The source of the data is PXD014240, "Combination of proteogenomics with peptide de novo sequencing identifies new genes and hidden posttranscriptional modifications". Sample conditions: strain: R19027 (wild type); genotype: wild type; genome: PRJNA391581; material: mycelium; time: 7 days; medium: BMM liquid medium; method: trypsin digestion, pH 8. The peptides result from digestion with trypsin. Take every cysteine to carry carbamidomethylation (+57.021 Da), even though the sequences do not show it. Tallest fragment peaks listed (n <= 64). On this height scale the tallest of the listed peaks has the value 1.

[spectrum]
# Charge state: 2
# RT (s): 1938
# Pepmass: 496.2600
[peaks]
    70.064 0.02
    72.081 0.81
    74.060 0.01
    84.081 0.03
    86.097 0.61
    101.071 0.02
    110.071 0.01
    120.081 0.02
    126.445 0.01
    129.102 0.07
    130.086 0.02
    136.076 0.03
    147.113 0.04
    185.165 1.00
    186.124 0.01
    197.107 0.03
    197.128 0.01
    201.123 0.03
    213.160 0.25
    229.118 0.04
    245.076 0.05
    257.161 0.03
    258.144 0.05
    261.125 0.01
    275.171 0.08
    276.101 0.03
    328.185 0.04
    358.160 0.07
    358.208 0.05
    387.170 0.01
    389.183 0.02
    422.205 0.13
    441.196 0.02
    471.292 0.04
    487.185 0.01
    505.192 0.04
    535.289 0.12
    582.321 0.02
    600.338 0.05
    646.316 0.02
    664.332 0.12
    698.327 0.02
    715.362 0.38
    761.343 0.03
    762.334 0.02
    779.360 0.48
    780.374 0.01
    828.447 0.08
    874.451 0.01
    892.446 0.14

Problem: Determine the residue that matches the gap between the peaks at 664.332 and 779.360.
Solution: The observed gap, 115.028, agrees with the residue mass of aspartate (D), 115.027.

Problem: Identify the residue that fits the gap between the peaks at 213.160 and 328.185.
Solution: Difference 115.025, in line with aspartate (D) (residue mass 115.027).

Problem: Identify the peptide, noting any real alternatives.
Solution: {"VLDELM[Oxidation]QK": "99%"}

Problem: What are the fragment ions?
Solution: 72.081 immonium V, 84.081 immonium K-NH3, 86.097 immonium L/I, 101.071 immonium Q, 129.102 y1-H2O, 130.086 y1-NH3, 147.113 y1, 185.165 a2, 201.123 internal-LD-CO, 213.160 b2, 229.118 internal-LD, 245.076 internal-DE, 257.161 y2-H2O, 258.144 y2-NH3, 261.125 internal-LM[Oxidation], 275.171 y2, 276.101 internal-M[Oxidation]Q, 328.185 b3, 358.160 internal-LDE, 358.208 y3-CH4SO, 389.183 internal-LM[Oxidation]Q, 422.205 y3, 471.292 y4-CH4SO, 505.192 internal-DELM[Oxidation], 535.289 y4, 600.338 y5-CH4SO, 646.316 y5-H2O, 664.332 y5, 715.362 y6-CH4SO, 761.343 y6-H2O, 762.334 y6-NH3, 779.360 y6, 828.447 y7-CH4SO, 892.446 y7

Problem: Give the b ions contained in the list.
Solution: b2 and b3.

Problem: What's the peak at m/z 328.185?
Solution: Peak m/z 328.185 -> b3: the first 3 residues (VLD), charge 1+.

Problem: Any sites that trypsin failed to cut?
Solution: Count: 0.